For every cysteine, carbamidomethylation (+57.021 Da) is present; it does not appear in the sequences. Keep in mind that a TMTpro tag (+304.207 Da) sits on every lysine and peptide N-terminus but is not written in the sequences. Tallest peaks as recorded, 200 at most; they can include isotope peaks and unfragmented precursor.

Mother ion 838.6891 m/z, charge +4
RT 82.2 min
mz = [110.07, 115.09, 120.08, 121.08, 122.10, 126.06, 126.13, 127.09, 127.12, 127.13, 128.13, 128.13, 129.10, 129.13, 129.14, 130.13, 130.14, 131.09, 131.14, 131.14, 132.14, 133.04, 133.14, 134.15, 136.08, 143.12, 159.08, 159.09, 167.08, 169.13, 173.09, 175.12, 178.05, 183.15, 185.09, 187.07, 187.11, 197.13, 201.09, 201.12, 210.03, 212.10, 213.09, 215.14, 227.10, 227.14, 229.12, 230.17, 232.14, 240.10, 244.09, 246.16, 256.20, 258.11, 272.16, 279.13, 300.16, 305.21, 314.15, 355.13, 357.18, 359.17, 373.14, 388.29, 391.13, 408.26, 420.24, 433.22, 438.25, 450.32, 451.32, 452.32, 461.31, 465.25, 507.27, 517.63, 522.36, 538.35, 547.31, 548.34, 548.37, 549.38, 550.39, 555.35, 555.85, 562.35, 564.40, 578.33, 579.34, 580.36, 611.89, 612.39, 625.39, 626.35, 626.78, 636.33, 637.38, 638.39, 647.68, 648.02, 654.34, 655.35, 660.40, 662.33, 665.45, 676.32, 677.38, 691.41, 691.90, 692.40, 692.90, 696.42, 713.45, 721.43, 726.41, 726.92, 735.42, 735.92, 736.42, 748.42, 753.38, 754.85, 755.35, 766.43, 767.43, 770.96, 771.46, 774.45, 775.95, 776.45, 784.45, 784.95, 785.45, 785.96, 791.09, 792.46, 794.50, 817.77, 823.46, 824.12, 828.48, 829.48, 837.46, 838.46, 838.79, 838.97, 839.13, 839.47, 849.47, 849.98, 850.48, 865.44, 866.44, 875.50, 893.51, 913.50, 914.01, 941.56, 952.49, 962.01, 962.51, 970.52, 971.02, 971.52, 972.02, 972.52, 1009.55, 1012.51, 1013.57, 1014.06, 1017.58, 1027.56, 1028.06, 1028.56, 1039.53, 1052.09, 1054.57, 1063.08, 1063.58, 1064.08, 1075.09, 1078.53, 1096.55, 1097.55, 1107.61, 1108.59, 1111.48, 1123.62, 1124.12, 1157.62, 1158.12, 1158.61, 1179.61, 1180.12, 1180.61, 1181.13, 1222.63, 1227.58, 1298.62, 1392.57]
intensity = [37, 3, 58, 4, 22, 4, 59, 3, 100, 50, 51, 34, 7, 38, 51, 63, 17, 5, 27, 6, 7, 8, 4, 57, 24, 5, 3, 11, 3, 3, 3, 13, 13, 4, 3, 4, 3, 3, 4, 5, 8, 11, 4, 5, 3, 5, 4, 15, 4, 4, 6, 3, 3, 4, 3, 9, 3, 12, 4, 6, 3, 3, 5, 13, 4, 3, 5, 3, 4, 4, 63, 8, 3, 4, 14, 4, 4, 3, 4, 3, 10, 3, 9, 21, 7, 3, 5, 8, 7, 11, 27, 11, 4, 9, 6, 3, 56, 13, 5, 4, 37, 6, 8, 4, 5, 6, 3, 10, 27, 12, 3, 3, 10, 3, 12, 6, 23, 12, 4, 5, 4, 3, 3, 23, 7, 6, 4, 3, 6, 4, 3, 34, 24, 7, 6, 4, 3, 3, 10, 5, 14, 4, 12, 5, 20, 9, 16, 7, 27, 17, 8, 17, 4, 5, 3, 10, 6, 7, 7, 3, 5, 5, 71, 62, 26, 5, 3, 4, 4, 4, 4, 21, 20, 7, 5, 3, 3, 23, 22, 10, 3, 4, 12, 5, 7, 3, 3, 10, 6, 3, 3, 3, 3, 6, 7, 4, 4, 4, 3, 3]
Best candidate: GSVEKLCSVEQDLAMGSDAEGEK, probability 99%
Molecular formula: C122[13C]21H238N30[15N]6O50S2 | Monoisotopic mass: 3350.7156 Da | Backbone bonds with an ion: 19 of 22 | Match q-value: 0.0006 | From protein: Syntaxin-binding protein 2 (Stxbp2, Q64324) | Residues: 359-381 | Organism: Mus musculus | Neutral mass: 3350.727 Da | Stretches of unproven order: G1-V3, D18-A19
Marked peaks: 127.12 [tag reporter] | 971.02 [b12(2+)] | 451.32 [y1] | 130.13 [tag reporter] | 971.52 [b12(2+)+i] | 126.13 [tag reporter] | 134.15 [tag reporter] | 637.38 [y3] | 128.13 [tag reporter] | 129.14 [tag reporter] | 127.13 [tag reporter] | 129.13 [tag reporter] | 784.95 [b9(2+)] | 128.13 [tag reporter] | 849.47 [b10(2+)] | 131.14 [tag reporter] | 691.90 [b7(2+)] | 611.89 [b6(2+)] | 972.02 [b12(2+)+2i] | 785.45 [b9(2+)+i] | 1063.08 [b14(2+)] | 735.42 [b8(2+)] | 766.43 [y4] | 1063.58 [b14(2+)+i] | 1027.56 [b13(2+)] | 555.35 [b5(2+)] | 1028.06 [b13(2+)+i] | 130.14 [tag reporter] | 849.98 [b10(2+)+i] | 638.39 [y3+i] | 305.21 [cleaved tag] | 692.40 [b7(2+)+i] | 735.92 [b8(2+)+i] | 1096.55 [y8] | 726.41 [b8-H2O(2+)] | 580.36 [y2] | 612.39 [b6(2+)+i] | 1064.08 [b14(2+)+2i] | 913.50 [b11(2+)] | 452.32 [y1+i] | 133.04 [C(cam) immonium] | 850.48 [b10(2+)+2i] | 952.49 [y6] | 1028.56 [b13(2+)+2i] | 767.43 [y4+i] | 132.14 [tag reporter] | 555.85 [b5(2+)+i] | 785.96 [b9(2+)+2i] | 775.95 [b9-H2O(2+)] | 914.01 [b11(2+)+i] | 131.14 [tag reporter] | 244.09 [internal QD] | 726.92 [b8-H2O(2+)+i] | 355.13 [internal EQD-H2O] | 373.14 [internal EQD] | 1039.53 [y7] | 748.42 [y4-H2O] | 962.51 [b12-NH3(2+)] | 972.52 [b12(2+)+3i] | 1097.55 [y8+i] | 201.12 [internal VE-CO] | 258.11 [internal EQ] | 776.45 [b9-H2O(2+)+i] | 1227.58 [y9] | 229.12 [internal VE] | 391.13 [internal MGSD] | 201.09 [internal AE] | 736.42 [b8(2+)+2i] | 240.10 [internal EQ-H2O] | 133.14 [tag reporter] | 187.07 [internal DA] | 1078.53 [y8-H2O] | 548.34 [b3] | 1054.57 [b14-NH3(2+)] | 962.01 [b12-H2O(2+)] | 692.90 [b7(2+)+2i] | 357.18 [internal VEQ] | 173.09 [internal AE-CO] | 159.08 [internal DA-CO] | 562.35 [y2-H2O] | 187.11 [internal SV] | 677.38 [b4] | 300.16 [internal DLA] | 1298.62 [y10]

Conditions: Species in the dataset: Acyrthosiphon pisum and Mus musculus. Protease for the digest: trypsin. Fragmentation by HCD.